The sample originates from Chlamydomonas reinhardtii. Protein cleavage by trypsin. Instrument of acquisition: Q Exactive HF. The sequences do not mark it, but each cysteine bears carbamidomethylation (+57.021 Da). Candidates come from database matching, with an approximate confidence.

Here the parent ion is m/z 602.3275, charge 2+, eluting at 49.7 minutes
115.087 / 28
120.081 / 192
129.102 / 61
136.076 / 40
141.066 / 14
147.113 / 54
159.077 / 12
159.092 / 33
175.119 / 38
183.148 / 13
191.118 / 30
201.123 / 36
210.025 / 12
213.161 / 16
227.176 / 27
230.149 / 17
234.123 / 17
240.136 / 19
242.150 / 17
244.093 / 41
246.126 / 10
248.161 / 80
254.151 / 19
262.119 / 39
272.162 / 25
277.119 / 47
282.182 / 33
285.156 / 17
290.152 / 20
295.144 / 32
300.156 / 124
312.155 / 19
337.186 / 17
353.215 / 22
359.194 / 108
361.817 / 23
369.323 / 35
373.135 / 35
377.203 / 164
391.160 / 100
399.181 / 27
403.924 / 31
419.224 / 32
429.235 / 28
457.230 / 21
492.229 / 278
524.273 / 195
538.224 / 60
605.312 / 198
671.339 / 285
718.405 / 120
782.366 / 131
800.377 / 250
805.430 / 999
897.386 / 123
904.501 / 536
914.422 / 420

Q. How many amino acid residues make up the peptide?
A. The peptide is 11 residues long.

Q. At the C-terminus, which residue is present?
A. Lysine (K)

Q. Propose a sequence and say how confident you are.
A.
  ADIVSLIDTEK (confidence 0.90)
  ADIVSLIDETK (confidence 0.05)
These differ by one swap of neighbours.

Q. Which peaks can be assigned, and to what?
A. y7 805.43, y8 904.50, y4 492.23, y5 605.31, y3 377.20, b3 300.16, y6 718.41, y3-H2O 359.19, y1-H2O 129.10, y1 147.11, internal SL 201.12, internal SLID 429.24, internal LI 227.18, a3 272.16, internal IV 213.16, a2 159.08

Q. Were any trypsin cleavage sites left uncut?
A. Zero.